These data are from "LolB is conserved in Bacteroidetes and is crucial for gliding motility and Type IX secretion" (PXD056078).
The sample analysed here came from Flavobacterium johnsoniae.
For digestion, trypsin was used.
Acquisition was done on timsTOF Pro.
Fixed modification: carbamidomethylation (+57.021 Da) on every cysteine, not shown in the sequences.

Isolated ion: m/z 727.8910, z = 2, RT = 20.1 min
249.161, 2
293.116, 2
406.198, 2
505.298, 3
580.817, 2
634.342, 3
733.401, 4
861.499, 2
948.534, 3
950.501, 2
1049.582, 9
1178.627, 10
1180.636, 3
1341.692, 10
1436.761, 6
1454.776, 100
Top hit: LYETSKVEGTISK, firm, 99%
Mods: none
Formula: C64H107N15O23
Precursor mass error: +0.7 ppm
Share of listed intensity explained: 92%
Cleavages seen: 8 of 12
Order not fixed by the main ion series: G9-K13
What each peak is: a2 at 249.161, b3 at 406.198, y5 at 505.298, y11-H2O 2+ at 580.817, y6 at 634.342, y7 at 733.401, y8 at 861.499, y9 at 948.534, y10 at 1049.582, y11 at 1178.627, y12 at 1341.692, precursor at 1454.776